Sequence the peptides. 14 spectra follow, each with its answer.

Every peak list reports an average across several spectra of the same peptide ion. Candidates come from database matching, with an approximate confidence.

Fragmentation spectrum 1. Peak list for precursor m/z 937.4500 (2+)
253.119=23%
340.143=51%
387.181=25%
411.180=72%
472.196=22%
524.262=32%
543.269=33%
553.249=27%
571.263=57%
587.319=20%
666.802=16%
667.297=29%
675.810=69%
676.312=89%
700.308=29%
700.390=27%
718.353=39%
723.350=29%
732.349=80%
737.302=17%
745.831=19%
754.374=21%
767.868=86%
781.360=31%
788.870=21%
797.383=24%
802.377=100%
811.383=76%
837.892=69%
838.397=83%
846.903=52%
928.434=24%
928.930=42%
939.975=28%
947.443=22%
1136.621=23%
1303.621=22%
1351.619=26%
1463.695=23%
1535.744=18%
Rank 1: EDGLGVENIHGSAAIASAY
Probability correct: 99%
Lower-ranked matches: none
Calculated monoisotopic mass: 1872.8854 Da | Matched intensity: 79% | Residues the ladder does not order: E1-G5, N8-I9, H10-A14
Interpreted peaks:
253.119=23% "y2"
340.143=51% "y3"
387.181=25% "n/a"
411.180=72% "y4"
472.196=22% "b5"
524.262=32% "y5"
543.269=33% "a6"
553.249=27% "b6-H2O"
571.263=57% "b6"
587.319=20% "n/a"
666.802=16% "b14-H2O++"
667.297=29% "b14-NH3++"
675.810=69% "b14++"
676.312=89% "b14++ M+1"
700.308=29% "b7"
700.390=27% "n/a"
718.353=39% "n/a"
723.350=29% "b15-H2O++"
732.349=80% "b15++"
737.302=17% "n/a"
745.831=19% "n/a"
754.374=21% "n/a"
767.868=86% "b16++"
781.360=31% "n/a"
788.870=21% "n/a"
797.383=24% "n/a"
802.377=100% "b17-H2O++"
811.383=76% "b17++"
837.892=69% "b18-H2O++"
838.397=83% "b18-NH3++"
846.903=52% "b18++"
928.434=24% "prec-H2O++"
928.930=42% "prec-NH3++"
939.975=28% "n/a"
947.443=22% "y10"
1136.621=23% "n/a"
1303.621=22% "y13"
1351.619=26% "n/a"
1463.695=23% "b15"
1535.744=18% "n/a"

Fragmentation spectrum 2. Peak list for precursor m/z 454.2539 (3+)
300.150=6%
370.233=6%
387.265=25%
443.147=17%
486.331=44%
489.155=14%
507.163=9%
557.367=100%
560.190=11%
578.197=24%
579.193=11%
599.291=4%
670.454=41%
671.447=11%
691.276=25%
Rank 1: EFDDALLAVVIR
Probability correct: 99%
Lower-ranked matches: none
Calculated monoisotopic mass: 1359.7398 Da | Matched intensity: 94% | Residues the ladder does not order: E1-D4, V10-R12
Interpreted peaks:
300.150=6% "internal DAL"
370.233=6% "y3-NH3"
387.265=25% "y3"
443.147=17% "n/a"
486.331=44% "y4"
489.155=14% "b4-H2O"
507.163=9% "b4"
557.367=100% "y5"
560.190=11% "b5-H2O"
578.197=24% "b5"
579.193=11% "b5 M+1"
599.291=4% "n/a"
670.454=41% "y6"
671.447=11% "y6 M+1"
691.276=25% "b6"

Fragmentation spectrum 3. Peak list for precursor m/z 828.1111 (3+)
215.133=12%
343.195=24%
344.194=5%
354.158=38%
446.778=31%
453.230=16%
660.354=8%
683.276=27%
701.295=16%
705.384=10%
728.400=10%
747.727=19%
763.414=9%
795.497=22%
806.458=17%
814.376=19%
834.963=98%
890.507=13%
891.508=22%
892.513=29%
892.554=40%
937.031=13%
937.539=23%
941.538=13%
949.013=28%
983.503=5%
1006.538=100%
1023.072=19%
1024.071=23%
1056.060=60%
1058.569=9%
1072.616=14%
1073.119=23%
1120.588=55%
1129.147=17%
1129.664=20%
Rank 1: EIEVDDIGGWSIVKPALLQGNTK
Probability correct: 90%
Lower-ranked matches: none
Calculated monoisotopic mass: 2481.3115 Da | Matched intensity: 59% | Residues the ladder does not order: E1-I2, G9-K14, P15-L17, L18-K23
Interpreted peaks:
215.133=12% "a2"
343.195=24% "n/a"
344.194=5% "y3-H2O"
354.158=38% "b3-H2O"
446.778=31% "n/a"
453.230=16% "b4-H2O"
660.354=8% "y6"
683.276=27% "b6-H2O"
701.295=16% "b6"
705.384=10% "n/a"
728.400=10% "n/a"
747.727=19% "n/a"
763.414=9% "n/a"
795.497=22% "n/a"
806.458=17% "y15++"
814.376=19% "b7"
834.963=98% "y16++"
890.507=13% "n/a"
891.508=22% "y17++"
892.513=29% "n/a"
892.554=40% "n/a"
937.031=13% "n/a"
937.539=23% "n/a"
941.538=13% "y9"
949.013=28% "y18++"
983.503=5% "n/a"
1006.538=100% "y19++"
1023.072=19% "n/a"
1024.071=23% "n/a"
1056.060=60% "y20++"
1058.569=9% "n/a"
1072.616=14% "n/a"
1073.119=23% "n/a"
1120.588=55% "y21++"
1129.147=17% "n/a"
1129.664=20% "n/a"

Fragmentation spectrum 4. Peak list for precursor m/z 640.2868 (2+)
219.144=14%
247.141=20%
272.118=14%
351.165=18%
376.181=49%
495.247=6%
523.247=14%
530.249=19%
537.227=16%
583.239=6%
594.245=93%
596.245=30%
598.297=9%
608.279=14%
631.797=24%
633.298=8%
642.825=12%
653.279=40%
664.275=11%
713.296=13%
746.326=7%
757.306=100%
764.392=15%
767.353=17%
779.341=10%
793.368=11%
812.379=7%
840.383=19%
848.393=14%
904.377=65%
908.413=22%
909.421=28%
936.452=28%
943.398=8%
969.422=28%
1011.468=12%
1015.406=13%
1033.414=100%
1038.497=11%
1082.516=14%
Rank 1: FVEFYGEGM(ox)GK
Probability correct: 99%
Lower-ranked matches: none
Calculated monoisotopic mass: 1278.5591 Da | Matched intensity: 61% | Residues the ladder does not order: F1-V2, E7-G8, M9-K11
Interpreted peaks:
219.144=14% "a2"
247.141=20% "b2"
272.118=14% "n/a"
351.165=18% "y3"
376.181=49% "b3"
495.247=6% "a4"
523.247=14% "b4"
530.249=19% "y6-CH4SO"
537.227=16% "y5"
583.239=6% "n/a"
594.245=93% "y6"
596.245=30% "n/a"
598.297=9% "n/a"
608.279=14% "prec-CH4SO++"
631.797=24% "n/a"
633.298=8% "n/a"
642.825=12% "n/a"
653.279=40% "n/a"
664.275=11% "n/a"
713.296=13% "n/a"
746.326=7% "n/a"
757.306=100% "y7"
764.392=15% "n/a"
767.353=17% "n/a"
779.341=10% "n/a"
793.368=11% "n/a"
812.379=7% "n/a"
840.383=19% "y8-CH4SO"
848.393=14% "n/a"
904.377=65% "y8"
908.413=22% "n/a"
909.421=28% "n/a"
936.452=28% "n/a"
943.398=8% "n/a"
969.422=28% "y9-CH4SO"
1011.468=12% "n/a"
1015.406=13% "y9-H2O"
1033.414=100% "y9"
1038.497=11% "n/a"
1082.516=14% "n/a"

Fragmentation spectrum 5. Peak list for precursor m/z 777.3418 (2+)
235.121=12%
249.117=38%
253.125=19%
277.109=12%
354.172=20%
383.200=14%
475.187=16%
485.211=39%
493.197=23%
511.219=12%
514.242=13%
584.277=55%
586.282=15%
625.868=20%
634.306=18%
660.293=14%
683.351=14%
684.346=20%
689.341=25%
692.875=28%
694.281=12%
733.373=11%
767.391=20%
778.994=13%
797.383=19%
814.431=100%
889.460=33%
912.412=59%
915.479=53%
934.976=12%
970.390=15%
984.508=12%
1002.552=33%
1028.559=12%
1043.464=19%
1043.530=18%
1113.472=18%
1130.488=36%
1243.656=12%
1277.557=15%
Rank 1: EFFSMDNVVMTPH
Probability correct: 99%
Lower-ranked matches: none
Calculated monoisotopic mass: 1552.6690 Da | Matched intensity: 44% | Residues the ladder does not order: E1-F2, P12-H13
Interpreted peaks:
235.121=12% "n/a"
249.117=38% "a2"
253.125=19% "y2"
277.109=12% "b2"
354.172=20% "y3"
383.200=14% "n/a"
475.187=16% "n/a"
485.211=39% "y4"
493.197=23% "b4-H2O"
511.219=12% "b4"
514.242=13% "n/a"
584.277=55% "y5"
586.282=15% "n/a"
625.868=20% "n/a"
634.306=18% "n/a"
660.293=14% "n/a"
683.351=14% "y6"
684.346=20% "n/a"
689.341=25% "n/a"
692.875=28% "n/a"
694.281=12% "n/a"
733.373=11% "n/a"
767.391=20% "n/a"
778.994=13% "n/a"
797.383=19% "y7"
814.431=100% "n/a"
889.460=33% "n/a"
912.412=59% "y8"
915.479=53% "n/a"
934.976=12% "n/a"
970.390=15% "b8"
984.508=12% "n/a"
1002.552=33% "n/a"
1028.559=12% "n/a"
1043.464=19% "y9"
1043.530=18% "n/a"
1113.472=18% "y10-NH3"
1130.488=36% "y10"
1243.656=12% "n/a"
1277.557=15% "y11"

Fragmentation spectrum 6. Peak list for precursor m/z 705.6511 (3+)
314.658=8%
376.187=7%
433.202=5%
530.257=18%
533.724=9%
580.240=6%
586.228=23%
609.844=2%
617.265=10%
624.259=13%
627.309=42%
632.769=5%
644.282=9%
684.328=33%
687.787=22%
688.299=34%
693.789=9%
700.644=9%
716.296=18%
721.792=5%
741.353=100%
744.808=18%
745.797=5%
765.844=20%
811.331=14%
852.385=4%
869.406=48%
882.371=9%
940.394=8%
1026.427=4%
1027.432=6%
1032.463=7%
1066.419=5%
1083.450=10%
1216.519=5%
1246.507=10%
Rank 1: GGHYGNPGAAGSGYQGGPPGSNR
Probability correct: 99%
Lower-ranked matches: none
Calculated monoisotopic mass: 2113.9314 Da | Matched intensity: 82% | Residues the ladder does not order: G1-N6, P7-G8, G11-S12, S21-R23
Interpreted peaks:
314.658=8% "n/a"
376.187=7% "y3"
433.202=5% "y4"
530.257=18% "y5"
533.724=9% "n/a"
580.240=6% "y12-NH3++"
586.228=23% "b6"
609.844=2% "n/a"
617.265=10% "y13++"
624.259=13% "n/a"
627.309=42% "y6"
632.769=5% "n/a"
644.282=9% "y14-NH3++"
684.328=33% "y7"
687.787=22% "b15++"
688.299=34% "y15++"
693.789=9% "n/a"
700.644=9% "n/a"
716.296=18% "b16++"
721.792=5% "n/a"
741.353=100% "y8"
744.808=18% "b17++"
745.797=5% "n/a"
765.844=20% "n/a"
811.331=14% "b9"
852.385=4% "y9-NH3"
869.406=48% "y9"
882.371=9% "b10"
940.394=8% "n/a"
1026.427=4% "b12"
1027.432=6% "n/a"
1032.463=7% "y10"
1066.419=5% "b13-NH3"
1083.450=10% "b13"
1216.519=5% "y13-NH3"
1246.507=10% "b14"

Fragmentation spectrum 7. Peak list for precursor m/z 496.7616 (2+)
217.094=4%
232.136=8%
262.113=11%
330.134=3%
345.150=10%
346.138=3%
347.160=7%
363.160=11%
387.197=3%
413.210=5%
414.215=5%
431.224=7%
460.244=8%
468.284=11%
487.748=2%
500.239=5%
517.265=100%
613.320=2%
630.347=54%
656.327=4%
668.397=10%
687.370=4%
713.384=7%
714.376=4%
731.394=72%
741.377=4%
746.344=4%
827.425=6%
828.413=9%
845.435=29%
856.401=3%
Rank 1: FNTIGLDGR
Probability correct: 99%
Lower-ranked matches: none
Calculated monoisotopic mass: 991.5087 Da | Matched intensity: 86% | Species: Zea mays | Residues the ladder does not order: G8-R9
Interpreted peaks:
217.094=4% "n/a"
232.136=8% "y2"
262.113=11% "b2"
330.134=3% "y3-NH3"
345.150=10% "b3-H2O"
346.138=3% "b3-NH3"
347.160=7% "y3"
363.160=11% "b3"
387.197=3% "n/a"
413.210=5% "n/a"
414.215=5% "y8-H2O++"
431.224=7% "n/a"
460.244=8% "y4"
468.284=11% "n/a"
487.748=2% "prec-H2O++"
500.239=5% "y5-NH3"
517.265=100% "y5"
613.320=2% "y6-NH3"
630.347=54% "y6"
656.327=4% "n/a"
668.397=10% "n/a"
687.370=4% "n/a"
713.384=7% "y7-H2O"
714.376=4% "y7-H2O M+1"
731.394=72% "y7"
741.377=4% "n/a"
746.344=4% "n/a"
827.425=6% "y8-H2O"
828.413=9% "y8-NH3"
845.435=29% "y8"
856.401=3% "n/a"

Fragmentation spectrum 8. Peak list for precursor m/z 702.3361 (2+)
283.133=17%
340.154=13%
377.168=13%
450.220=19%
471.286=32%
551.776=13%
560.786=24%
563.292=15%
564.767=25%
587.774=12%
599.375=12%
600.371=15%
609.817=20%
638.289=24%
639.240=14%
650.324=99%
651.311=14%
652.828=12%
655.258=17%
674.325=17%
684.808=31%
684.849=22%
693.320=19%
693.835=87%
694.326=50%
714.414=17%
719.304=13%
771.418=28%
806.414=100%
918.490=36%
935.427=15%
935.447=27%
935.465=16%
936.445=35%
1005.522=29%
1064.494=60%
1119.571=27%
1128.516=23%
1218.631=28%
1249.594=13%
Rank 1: GPGQEEGVSLSSEK
Probability correct: 99%
Lower-ranked matches: none
Calculated monoisotopic mass: 1402.6576 Da | Matched intensity: 54% | Residues the ladder does not order: G1-P2, G3-Q4, E13-K14
Interpreted peaks:
283.133=17% "internal PGQ"
340.154=13% "b4"
377.168=13% "n/a"
450.220=19% "y4"
471.286=32% "n/a"
551.776=13% "n/a"
560.786=24% "n/a"
563.292=15% "y5"
564.767=25% "n/a"
587.774=12% "y11-H2O++"
599.375=12% "n/a"
600.371=15% "n/a"
609.817=20% "n/a"
638.289=24% "n/a"
639.240=14% "n/a"
650.324=99% "y6"
651.311=14% "n/a"
652.828=12% "n/a"
655.258=17% "b7"
674.325=17% "n/a"
684.808=31% "n/a"
684.849=22% "n/a"
693.320=19% "prec-H2O++"
693.835=87% "prec-NH3++"
694.326=50% "prec-NH3++ M+1"
714.414=17% "n/a"
719.304=13% "n/a"
771.418=28% "n/a"
806.414=100% "y8"
918.490=36% "n/a"
935.427=15% "n/a"
935.447=27% "n/a"
935.465=16% "y9"
936.445=35% "b10-H2O"
1005.522=29% "n/a"
1064.494=60% "y10"
1119.571=27% "n/a"
1128.516=23% "b12"
1218.631=28% "n/a"
1249.594=13% "y12"

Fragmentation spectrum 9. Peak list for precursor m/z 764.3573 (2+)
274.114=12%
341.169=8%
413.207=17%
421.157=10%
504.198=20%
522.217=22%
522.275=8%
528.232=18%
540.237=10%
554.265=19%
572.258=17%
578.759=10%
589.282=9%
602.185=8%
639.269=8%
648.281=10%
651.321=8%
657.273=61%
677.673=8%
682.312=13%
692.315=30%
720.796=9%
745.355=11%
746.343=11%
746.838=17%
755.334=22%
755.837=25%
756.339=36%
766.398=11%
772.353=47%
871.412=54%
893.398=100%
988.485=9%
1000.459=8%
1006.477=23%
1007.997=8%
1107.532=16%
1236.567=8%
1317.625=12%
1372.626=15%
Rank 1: GSFETIHVEDSLGH
Probability correct: 99%
Lower-ranked matches: none
Calculated monoisotopic mass: 1526.7001 Da | Matched intensity: 74% | Species: Zea mays | Residues the ladder does not order: G1-S2, S11-G13
Interpreted peaks:
274.114=12% "b3-H2O"
341.169=8% "n/a"
413.207=17% "y4"
421.157=10% "b4"
504.198=20% "b5-H2O"
522.217=22% "b5"
522.275=8% "n/a"
528.232=18% "y5"
540.237=10% "n/a"
554.265=19% "y10++"
572.258=17% "n/a"
578.759=10% "n/a"
589.282=9% "n/a"
602.185=8% "n/a"
639.269=8% "y6-H2O"
648.281=10% "n/a"
651.321=8% "n/a"
657.273=61% "y6"
677.673=8% "n/a"
682.312=13% "n/a"
692.315=30% "y12++"
720.796=9% "n/a"
745.355=11% "n/a"
746.343=11% "n/a"
746.838=17% "n/a"
755.334=22% "prec-H2O++"
755.837=25% "prec-NH3++"
756.339=36% "y7"
766.398=11% "n/a"
772.353=47% "b7"
871.412=54% "b8"
893.398=100% "y8"
988.485=9% "n/a"
1000.459=8% "b9"
1006.477=23% "y9"
1007.997=8% "n/a"
1107.532=16% "y10"
1236.567=8% "y11"
1317.625=12% "n/a"
1372.626=15% "b13"

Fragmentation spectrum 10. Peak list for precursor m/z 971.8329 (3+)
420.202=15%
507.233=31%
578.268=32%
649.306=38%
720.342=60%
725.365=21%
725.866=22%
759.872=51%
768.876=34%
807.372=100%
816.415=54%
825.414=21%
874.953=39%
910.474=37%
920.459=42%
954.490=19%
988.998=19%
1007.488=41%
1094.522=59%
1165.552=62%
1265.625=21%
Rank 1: FLGSSYHSSIISGLSLVASSLSAAASSGEK
Probability correct: 90%
Lower-ranked matches: none
Calculated monoisotopic mass: 2912.4767 Da | Matched intensity: 93% | Residues the ladder does not order: F1-L14, S27-K30
Interpreted peaks:
420.202=15% "y4"
507.233=31% "y5"
578.268=32% "y6"
649.306=38% "y7"
720.342=60% "y8"
725.365=21% "b14++"
725.866=22% "b14++ M+1"
759.872=51% "b15-H2O++"
768.876=34% "b15++"
807.372=100% "y9"
816.415=54% "b16-H2O++"
825.414=21% "b16++"
874.953=39% "b17++"
910.474=37% "b18++"
920.459=42% "y10"
954.490=19% "n/a"
988.998=19% "n/a"
1007.488=41% "y11"
1094.522=59% "y12"
1165.552=62% "y13"
1265.625=21% "n/a"

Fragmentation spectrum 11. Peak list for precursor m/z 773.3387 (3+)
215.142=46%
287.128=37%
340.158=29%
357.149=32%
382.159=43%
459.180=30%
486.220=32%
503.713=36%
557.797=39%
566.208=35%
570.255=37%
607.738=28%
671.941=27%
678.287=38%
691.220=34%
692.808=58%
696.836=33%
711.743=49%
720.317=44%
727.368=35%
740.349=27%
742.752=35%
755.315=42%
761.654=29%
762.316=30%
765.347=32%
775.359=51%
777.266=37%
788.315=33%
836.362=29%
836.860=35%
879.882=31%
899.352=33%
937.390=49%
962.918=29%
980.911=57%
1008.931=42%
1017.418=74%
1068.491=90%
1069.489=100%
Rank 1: GAGTASDSSAEASSAPEDSHLQDK
Probability correct: 90%
Lower-ranked matches: none
Calculated monoisotopic mass: 2316.9942 Da | Matched intensity: 42% | Residues the ladder does not order: G1-T4, S9-E11, A12-S14, E17-D18, S19-K24
Interpreted peaks:
215.142=46% "n/a"
287.128=37% "b4"
340.158=29% "b5-H2O"
357.149=32% "n/a"
382.159=43% "n/a"
459.180=30% "n/a"
486.220=32% "y8++"
503.713=36% "n/a"
557.797=39% "n/a"
566.208=35% "internal PEDSH"
570.255=37% "y10++"
607.738=28% "n/a"
671.941=27% "n/a"
678.287=38% "n/a"
691.220=34% "n/a"
692.808=58% "y13++"
696.836=33% "n/a"
711.743=49% "n/a"
720.317=44% "n/a"
727.368=35% "y6"
740.349=27% "n/a"
742.752=35% "n/a"
755.315=42% "n/a"
761.654=29% "n/a"
762.316=30% "n/a"
765.347=32% "n/a"
775.359=51% "n/a"
777.266=37% "n/a"
788.315=33% "n/a"
836.362=29% "y16++"
836.860=35% "y16++ M+1"
879.882=31% "y17++"
899.352=33% "b20-H2O++"
937.390=49% "y18++"
962.918=29% "n/a"
980.911=57% "y19++"
1008.931=42% "n/a"
1017.418=74% "n/a"
1068.491=90% "y9"
1069.489=100% "y9 M+1"

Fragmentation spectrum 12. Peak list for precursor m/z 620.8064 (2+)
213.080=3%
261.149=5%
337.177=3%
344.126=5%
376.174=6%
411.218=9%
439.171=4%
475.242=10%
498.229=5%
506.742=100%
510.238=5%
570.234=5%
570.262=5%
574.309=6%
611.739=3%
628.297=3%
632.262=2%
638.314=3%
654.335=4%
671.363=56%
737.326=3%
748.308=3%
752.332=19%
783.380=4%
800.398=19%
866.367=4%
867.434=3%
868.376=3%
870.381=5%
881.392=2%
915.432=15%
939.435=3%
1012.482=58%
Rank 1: EVPDEPVVDNK
Probability correct: 99%
Lower-ranked matches: none
Calculated monoisotopic mass: 1239.5983 Da | Matched intensity: 81% | Residues the ladder does not order: E1-V2, N10-K11
Interpreted peaks:
213.080=3% "internal PD"
261.149=5% "y2"
337.177=3% "n/a"
344.126=5% "n/a"
376.174=6% "y3"
411.218=9% "internal PVVD"
439.171=4% "internal PDEP"
475.242=10% "y4"
498.229=5% "y9-NH3++"
506.742=100% "y9++"
510.238=5% "n/a"
570.234=5% "b5"
570.262=5% "n/a"
574.309=6% "y5"
611.739=3% "n/a"
628.297=3% "n/a"
632.262=2% "n/a"
638.314=3% "n/a"
654.335=4% "y6-NH3"
671.363=56% "y6"
737.326=3% "n/a"
748.308=3% "n/a"
752.332=19% "n/a"
783.380=4% "y7-NH3"
800.398=19% "y7"
866.367=4% "n/a"
867.434=3% "n/a"
868.376=3% "n/a"
870.381=5% "n/a"
881.392=2% "n/a"
915.432=15% "y8"
939.435=3% "n/a"
1012.482=58% "y9"

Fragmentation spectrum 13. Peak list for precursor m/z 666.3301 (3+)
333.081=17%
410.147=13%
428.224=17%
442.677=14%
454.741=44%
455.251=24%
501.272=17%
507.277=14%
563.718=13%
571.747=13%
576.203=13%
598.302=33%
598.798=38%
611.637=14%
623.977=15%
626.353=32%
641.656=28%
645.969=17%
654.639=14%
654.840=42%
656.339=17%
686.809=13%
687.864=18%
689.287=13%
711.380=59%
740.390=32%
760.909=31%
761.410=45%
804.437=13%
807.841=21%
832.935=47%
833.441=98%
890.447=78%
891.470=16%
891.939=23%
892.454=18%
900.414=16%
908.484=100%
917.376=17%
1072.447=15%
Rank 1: GC(cam)DGSVLLDATPANPRPEK
Probability correct: 99%
Lower-ranked matches: none
Calculated monoisotopic mass: 1995.9684 Da | Matched intensity: 60% | Residues the ladder does not order: G1-C2, A10-T11, P12-A13, P15-K19
Interpreted peaks:
333.081=17% "b3"
410.147=13% "n/a"
428.224=17% "n/a"
442.677=14% "n/a"
454.741=44% "y8++"
455.251=24% "n/a"
501.272=17% "n/a"
507.277=14% "n/a"
563.718=13% "n/a"
571.747=13% "n/a"
576.203=13% "b6"
598.302=33% "y11++"
598.798=38% "y11++ M+1"
611.637=14% "n/a"
623.977=15% "n/a"
626.353=32% "y5"
641.656=28% "n/a"
645.969=17% "n/a"
654.639=14% "n/a"
654.840=42% "y12++"
656.339=17% "n/a"
686.809=13% "n/a"
687.864=18% "n/a"
689.287=13% "b7"
711.380=59% "y13++"
740.390=32% "y6"
760.909=31% "y14++"
761.410=45% "y14++ M+1"
804.437=13% "y15++"
807.841=21% "n/a"
832.935=47% "y16++"
833.441=98% "n/a"
890.447=78% "y17++"
891.470=16% "y8-NH3"
891.939=23% "n/a"
892.454=18% "n/a"
900.414=16% "n/a"
908.484=100% "y8"
917.376=17% "b9"
1072.447=15% "n/a"

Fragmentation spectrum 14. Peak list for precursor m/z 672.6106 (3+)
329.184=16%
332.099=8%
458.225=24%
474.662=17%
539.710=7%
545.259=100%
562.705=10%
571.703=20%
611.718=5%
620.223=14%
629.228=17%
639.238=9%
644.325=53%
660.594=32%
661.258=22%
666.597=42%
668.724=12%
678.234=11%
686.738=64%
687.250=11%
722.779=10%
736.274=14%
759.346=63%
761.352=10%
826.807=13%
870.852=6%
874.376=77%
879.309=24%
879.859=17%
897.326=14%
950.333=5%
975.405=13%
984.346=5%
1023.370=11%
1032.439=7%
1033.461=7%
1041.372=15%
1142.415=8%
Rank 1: EEQSHGGGDSGTDDVSEGPR
Probability correct: 90%
Lower-ranked matches: none
Calculated monoisotopic mass: 2014.8100 Da | Matched intensity: 79% | Residues the ladder does not order: E1-D9, G18-R20
Interpreted peaks:
329.184=16% "y3"
332.099=8% "internal TDD"
458.225=24% "y4"
474.662=17% "n/a"
539.710=7% "n/a"
545.259=100% "y5"
562.705=10% "b12-H2O++"
571.703=20% "b12++"
611.718=5% "n/a"
620.223=14% "b13-H2O++"
629.228=17% "b13++"
639.238=9% "n/a"
644.325=53% "y6"
660.594=32% "n/a"
661.258=22% "n/a"
666.597=42% "prec-H2O+++"
668.724=12% "n/a"
678.234=11% "b14-NH3++"
686.738=64% "b14++"
687.250=11% "b14++ M+1"
722.779=10% "n/a"
736.274=14% "b15++"
759.346=63% "y7"
761.352=10% "n/a"
826.807=13% "n/a"
870.852=6% "y18-NH3++"
874.376=77% "y8"
879.309=24% "b9-H2O"
879.859=17% "n/a"
897.326=14% "b9"
950.333=5% "n/a"
975.405=13% "y9"
984.346=5% "b10"
1023.370=11% "b11-H2O"
1032.439=7% "y10"
1033.461=7% "n/a"
1041.372=15% "b11"
1142.415=8% "b12"

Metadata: The sample was obtained from Zea mays. For these spectra the fragmentation method was CID.